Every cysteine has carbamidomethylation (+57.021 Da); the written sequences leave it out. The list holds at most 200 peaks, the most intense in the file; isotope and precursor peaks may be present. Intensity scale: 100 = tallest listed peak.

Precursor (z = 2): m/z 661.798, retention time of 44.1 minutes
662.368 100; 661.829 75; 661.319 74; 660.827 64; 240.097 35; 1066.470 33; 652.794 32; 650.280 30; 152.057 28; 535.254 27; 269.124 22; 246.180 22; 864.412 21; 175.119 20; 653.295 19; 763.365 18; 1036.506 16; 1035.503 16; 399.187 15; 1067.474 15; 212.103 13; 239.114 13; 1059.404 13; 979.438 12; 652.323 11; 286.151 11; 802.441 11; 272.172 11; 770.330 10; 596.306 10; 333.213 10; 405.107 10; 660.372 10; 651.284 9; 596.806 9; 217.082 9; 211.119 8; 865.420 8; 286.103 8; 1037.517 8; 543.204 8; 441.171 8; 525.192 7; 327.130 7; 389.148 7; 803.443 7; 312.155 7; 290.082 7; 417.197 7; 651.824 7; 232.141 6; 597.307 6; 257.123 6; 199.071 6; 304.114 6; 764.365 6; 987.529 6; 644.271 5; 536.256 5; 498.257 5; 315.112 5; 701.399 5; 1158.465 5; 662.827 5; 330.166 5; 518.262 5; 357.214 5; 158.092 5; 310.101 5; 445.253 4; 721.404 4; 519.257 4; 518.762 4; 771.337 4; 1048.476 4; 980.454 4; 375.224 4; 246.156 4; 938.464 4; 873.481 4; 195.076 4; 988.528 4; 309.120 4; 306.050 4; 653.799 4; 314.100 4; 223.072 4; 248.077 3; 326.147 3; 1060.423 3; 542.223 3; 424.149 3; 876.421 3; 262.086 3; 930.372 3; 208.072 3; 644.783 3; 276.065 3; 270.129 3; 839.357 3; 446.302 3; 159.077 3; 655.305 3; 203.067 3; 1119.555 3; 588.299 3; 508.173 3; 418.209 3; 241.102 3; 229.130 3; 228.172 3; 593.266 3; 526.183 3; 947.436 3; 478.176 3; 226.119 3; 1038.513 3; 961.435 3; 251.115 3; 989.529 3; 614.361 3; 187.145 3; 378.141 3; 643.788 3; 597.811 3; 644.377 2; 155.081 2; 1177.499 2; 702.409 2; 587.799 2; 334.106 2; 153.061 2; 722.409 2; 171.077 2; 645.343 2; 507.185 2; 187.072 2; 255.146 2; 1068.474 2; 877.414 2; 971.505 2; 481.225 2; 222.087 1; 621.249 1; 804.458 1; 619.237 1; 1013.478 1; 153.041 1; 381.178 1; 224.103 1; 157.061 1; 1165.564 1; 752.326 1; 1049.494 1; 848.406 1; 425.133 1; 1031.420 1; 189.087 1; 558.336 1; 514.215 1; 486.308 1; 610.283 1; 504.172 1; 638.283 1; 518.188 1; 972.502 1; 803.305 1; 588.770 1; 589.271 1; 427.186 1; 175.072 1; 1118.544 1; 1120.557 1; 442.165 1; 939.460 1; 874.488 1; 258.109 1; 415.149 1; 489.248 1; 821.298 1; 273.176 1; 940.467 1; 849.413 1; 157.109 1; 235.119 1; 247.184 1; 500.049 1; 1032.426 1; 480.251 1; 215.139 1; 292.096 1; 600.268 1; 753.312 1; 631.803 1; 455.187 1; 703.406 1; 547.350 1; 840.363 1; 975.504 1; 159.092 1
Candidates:
1) QQSDTLDCEVK 99%
Modified residues: only the fixed ones
Chemical formula: C52H87N15O23S
Matched intensity: 37%
Bond coverage: 8 of 10
Source protein: Uncharacterized protein (SPO2084, Q5LRP1)
Residues: 45-55
Taxon: Ruegeria pomeroyi
Precursor neutral mass: 1321.581 Da
Stretches of unproven order: V10-K11
Fragment assignments:
* 175.072 = SD-CO internal
* 187.145 = TL-CO internal
* 189.087 = DT-CO internal
* 199.071 = DT-H2O internal
* 203.067 = SD internal
* 215.139 = TL internal
* 217.082 = DT internal
* 228.172 = y2-H2O
* 229.130 = a2
* 239.114 = b2-H2O
* 240.097 = b2-NH3
* 241.102 = b2-NH3 isotope
* 246.180 = y2
* 247.184 = y2 isotope
* 257.123 = b2
* 262.086 = CE-CO internal
* 276.065 = DC internal
* 286.103 = SDT-H2O internal
* 290.082 = CE internal
* 304.114 = SDT internal
* 312.155 = DTL-H2O internal
* 326.147 = b3-H2O
* 327.130 = b3-NH3
* 330.166 = DTL internal
* 357.214 = y3-H2O
* 375.224 = y3
* 389.148 = LDC internal
* 405.107 = DCE internal
* 417.197 = SDTL internal
* 441.171 = b4-H2O
* 504.172 = DCEV internal
* 518.188 = LDCE internal
* 535.254 = y4
* 536.256 = y4 isotope
* 542.223 = b5-H2O
* 543.204 = b5-NH3
* 650.280 = y5
* 651.284 = y5 isotope
* 652.794 = precursor-H2O++
* 653.295 = precursor-H2O++ isotope
* 653.799 = precursor-H2O++ 2nd isotope
* 655.305 = b6-H2O
* 763.365 = y6
* 764.365 = y6 isotope
* 770.330 = b7-H2O
* 771.337 = b7-H2O isotope
* 864.412 = y7
* 865.420 = y7 isotope
* 961.435 = y8-H2O
* 979.438 = y8
* 1059.404 = b9-H2O
* 1066.470 = y9
* 1067.474 = y9 isotope
* 1068.474 = y9 2nd isotope
* 1158.465 = b10-H2O
* 1177.499 = y10-NH3
Likely interfering peptide: DAM(+15.99)NATSQTLPR, 2+, precursor 660.81. Ions: y1 175.119, b2 187.072, y2 272.172, b3 334.106, y5 614.361, y7 802.441, y8 873.481

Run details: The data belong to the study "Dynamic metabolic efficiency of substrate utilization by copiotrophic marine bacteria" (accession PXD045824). Species listed for the study: Alteromonas macleodii and Ruegeria pomeroyi DSS-3. Sample details: strain: DSS-3; material: cells; medium: glucose + acetate. Proteolysis was carried out with trypsin. Instrument for these spectra: Orbitrap Fusion.